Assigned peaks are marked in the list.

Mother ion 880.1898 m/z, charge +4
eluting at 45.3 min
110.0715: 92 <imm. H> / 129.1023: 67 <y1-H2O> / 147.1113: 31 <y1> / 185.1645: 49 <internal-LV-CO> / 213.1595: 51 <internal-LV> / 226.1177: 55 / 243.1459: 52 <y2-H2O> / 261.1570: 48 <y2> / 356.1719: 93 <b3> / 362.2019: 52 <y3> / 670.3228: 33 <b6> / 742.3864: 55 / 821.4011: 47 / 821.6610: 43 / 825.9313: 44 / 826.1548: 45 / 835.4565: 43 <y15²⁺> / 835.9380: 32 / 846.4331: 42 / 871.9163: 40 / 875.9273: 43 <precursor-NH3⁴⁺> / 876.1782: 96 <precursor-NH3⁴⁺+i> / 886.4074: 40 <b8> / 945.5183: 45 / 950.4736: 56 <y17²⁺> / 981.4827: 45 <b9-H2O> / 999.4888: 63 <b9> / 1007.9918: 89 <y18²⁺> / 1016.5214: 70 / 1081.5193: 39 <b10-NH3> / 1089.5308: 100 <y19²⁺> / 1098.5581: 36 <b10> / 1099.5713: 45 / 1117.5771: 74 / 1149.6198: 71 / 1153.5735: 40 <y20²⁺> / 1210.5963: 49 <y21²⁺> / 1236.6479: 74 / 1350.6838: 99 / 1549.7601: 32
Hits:
1) FAHTNVESLVNKYDDDGEGITLFRPSHLTNK	0.90
PTMs: none | Formula: C155H237N43O51 | Matched intensity: 59% | Cleavages seen: 13 of 30 | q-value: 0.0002 | From protein: Protein disulfide-isomerase A3 (PDIA3, P38657) | Residues: 184-214 | Observed mass: 3516.730 Da | Order taken from the database: F1-H3, T4-V6, E7-S8, G17-L28

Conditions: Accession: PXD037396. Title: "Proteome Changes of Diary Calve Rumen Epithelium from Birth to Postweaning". The sample analysed here came from Bos taurus. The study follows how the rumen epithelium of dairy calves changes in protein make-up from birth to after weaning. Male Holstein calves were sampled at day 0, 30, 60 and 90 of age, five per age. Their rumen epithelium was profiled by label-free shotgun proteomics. Proteins were proteolysed with trypsin. Instrument = Q Exactive HF; fragmentation = HCD.